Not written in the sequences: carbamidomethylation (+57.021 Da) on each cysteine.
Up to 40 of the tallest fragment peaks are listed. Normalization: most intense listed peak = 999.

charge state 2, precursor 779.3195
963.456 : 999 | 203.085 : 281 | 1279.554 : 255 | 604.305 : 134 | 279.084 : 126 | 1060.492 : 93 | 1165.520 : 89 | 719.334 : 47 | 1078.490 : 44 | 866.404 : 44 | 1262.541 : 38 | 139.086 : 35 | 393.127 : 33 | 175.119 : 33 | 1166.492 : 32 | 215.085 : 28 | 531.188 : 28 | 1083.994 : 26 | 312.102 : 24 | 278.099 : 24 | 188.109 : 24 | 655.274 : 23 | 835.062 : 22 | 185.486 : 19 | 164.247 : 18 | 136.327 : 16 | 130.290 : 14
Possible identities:
* MM[+15.9949]NSDPFDTEAQR, likely
* M[+15.9949]MNSDPFDTEAQR, long shot
Same sequence; the site is what is uncertain.
Observed mass: 1556.624 Da
Peak labels, taking the likeliest candidate: 175.119 [y1]; 215.085 [b2-CH4SO]; 279.084 [b2]; 393.127 [b3]; 531.188 [b5-CH4SO]; 604.305 [y5]; 719.334 [y6]; 866.404 [y7]; 963.456 [y8]; 1078.490 [y9]; 1165.520 [y10]; 1262.541 [y11-NH3]; 1279.554 [y11]

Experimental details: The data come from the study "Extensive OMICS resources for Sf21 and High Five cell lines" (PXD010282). The study's record names Spodoptera frugiperda and Trichoplusia ni. Recorded for this sample: strain: High Five; material: cells; extract: tryptic peptides, high pH reversed-phase prefractionated; method: MaxQuant Andromeda peak list, HCD FTMS. The sample was digested using trypsin. The peak lists were processed by MaxQuant, which moves fragments of known charge to their 1+ m/z.